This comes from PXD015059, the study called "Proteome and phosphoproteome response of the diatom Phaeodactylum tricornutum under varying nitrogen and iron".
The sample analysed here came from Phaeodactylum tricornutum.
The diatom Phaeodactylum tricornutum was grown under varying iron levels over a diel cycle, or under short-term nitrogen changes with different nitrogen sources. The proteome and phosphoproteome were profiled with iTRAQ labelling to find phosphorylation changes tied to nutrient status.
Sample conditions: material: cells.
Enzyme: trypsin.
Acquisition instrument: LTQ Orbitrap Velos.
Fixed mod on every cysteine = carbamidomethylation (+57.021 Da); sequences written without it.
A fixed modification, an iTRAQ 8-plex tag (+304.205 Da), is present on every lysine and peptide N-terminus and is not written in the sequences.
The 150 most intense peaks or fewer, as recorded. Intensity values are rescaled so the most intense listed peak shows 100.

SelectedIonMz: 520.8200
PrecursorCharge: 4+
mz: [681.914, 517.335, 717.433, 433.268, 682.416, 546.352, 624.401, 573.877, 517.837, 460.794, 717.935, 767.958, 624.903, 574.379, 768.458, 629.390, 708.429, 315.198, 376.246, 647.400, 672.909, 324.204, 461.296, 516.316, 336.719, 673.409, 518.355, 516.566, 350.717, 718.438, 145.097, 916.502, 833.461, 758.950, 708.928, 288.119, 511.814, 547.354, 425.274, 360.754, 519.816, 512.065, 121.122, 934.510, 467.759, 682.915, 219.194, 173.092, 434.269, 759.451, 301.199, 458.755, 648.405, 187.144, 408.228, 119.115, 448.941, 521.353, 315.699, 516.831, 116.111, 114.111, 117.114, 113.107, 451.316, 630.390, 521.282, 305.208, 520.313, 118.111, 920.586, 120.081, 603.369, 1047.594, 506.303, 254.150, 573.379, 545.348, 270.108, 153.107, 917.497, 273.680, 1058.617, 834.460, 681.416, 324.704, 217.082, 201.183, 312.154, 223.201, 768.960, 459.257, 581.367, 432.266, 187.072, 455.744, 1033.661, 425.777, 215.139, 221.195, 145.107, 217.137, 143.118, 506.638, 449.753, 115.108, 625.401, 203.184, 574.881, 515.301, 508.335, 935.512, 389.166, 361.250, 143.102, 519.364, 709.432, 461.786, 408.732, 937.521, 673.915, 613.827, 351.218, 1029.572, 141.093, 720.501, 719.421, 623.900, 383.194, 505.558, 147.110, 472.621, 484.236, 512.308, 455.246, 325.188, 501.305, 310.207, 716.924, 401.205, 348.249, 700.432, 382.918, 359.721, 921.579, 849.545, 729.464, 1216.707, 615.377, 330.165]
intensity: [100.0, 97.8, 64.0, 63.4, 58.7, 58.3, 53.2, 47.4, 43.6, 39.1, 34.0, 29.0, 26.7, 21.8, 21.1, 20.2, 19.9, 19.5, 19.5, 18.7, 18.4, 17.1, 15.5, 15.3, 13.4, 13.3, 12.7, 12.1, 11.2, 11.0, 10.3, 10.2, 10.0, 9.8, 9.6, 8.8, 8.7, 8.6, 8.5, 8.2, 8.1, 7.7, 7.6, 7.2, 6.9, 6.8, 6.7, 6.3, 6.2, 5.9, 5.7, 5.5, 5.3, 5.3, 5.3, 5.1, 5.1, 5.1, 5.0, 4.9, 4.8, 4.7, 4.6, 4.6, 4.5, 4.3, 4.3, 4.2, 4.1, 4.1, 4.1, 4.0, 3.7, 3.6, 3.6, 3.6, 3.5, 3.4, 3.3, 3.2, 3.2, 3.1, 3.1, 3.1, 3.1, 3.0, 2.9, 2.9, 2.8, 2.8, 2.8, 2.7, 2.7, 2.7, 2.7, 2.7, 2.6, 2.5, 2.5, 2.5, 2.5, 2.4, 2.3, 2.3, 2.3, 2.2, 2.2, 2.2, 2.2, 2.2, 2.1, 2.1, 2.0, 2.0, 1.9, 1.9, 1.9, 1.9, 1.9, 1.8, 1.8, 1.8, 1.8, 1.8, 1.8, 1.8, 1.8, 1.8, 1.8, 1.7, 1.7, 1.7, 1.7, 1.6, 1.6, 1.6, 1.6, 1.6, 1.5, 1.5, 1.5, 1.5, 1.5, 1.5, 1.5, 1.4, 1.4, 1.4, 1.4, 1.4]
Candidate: AGLTADTLLAELRK
Probability: 0.99
Modifications: only the fixed ones
Share of listed intensity explained: 81%
Cleavages seen: 12 of 13
Source protein: peptidylprolyl isomerase (PHATRDRAFT_bd1648, B7S404)
Location: 339-352
Taxon: Phaeodactylum tricornutum
Measured neutral mass: 2079.251 Da
Residues whose order the peaks leave open: L12-R13
Marked peaks: 451.316 is y1, 720.501 is y3, 360.754 is y3++, 849.545 is y4, 425.274 is y4++, 920.586 is y5, 460.794 is y5++, 1033.661 is y6, 517.335 is y6++, 573.877 is y7++, 382.918 is y7+++, 624.401 is y8++, 681.914 is y9++, 717.433 is y10++, 767.958 is y11++, 512.308 is y11+++, 376.246 is b1, 433.268 is b2, 546.352 is b3, 647.400 is b4, 833.461 is b6, 934.510 is b7, 1047.594 is b8, 508.335 is y6-H2O++, 672.909 is y9-H2O++, 708.429 is y10-H2O++, 758.950 is y11-H2O++, 629.390 is b4-H2O, 700.432 is b5-H2O, 916.502 is b7-H2O, 1029.572 is b8-H2O, 348.249 is a1, 518.355 is a3, 516.316 is precursor-H2O++++, 516.566 is precursor-NH3++++, 145.097 is internal TA-CO, 173.092 is internal TA, 187.072 is internal AD, 187.144 is internal LT-CO, 215.139 is internal LT, 217.082 is internal DT, 270.108 is internal TAD-H2O, 288.119 is internal TAD, 312.154 is internal DTL-H2O, 330.165 is internal DTL, 389.166 is internal TADT, 113.107 is reporter ion, 114.111 is reporter ion, 115.108 is reporter ion, 116.111 is reporter ion, 117.114 is reporter ion, 118.111 is reporter ion, 119.115 is reporter ion, 121.122 is reporter ion, 425.777 is y4++ isotope, 434.269 is b2 isotope, 461.296 is y5++ isotope, 517.837 is y6++ isotope, 547.354 is b3 isotope, 574.379 is y7++ isotope, 574.881 is y7++ 2nd isotope, 624.903 is y8++ isotope, 625.401 is y8++ 2nd isotope, 630.390 is b4-H2O isotope, 648.405 is b4 isotope, 673.409 is y9-H2O++ isotope, 673.915 is y9-H2O++ 2nd isotope, 682.416 is y9++ isotope, 682.915 is y9++ 2nd isotope, 708.928 is y10-H2O++ isotope, 709.432 is y10-H2O++ 2nd isotope, 717.935 is y10++ isotope, 718.438 is y10++ 2nd isotope, 759.451 is y11-H2O++ isotope, 768.458 is y11++ isotope, 768.960 is y11++ 2nd isotope, 834.460 is b6 isotope, 935.512 is b7 isotope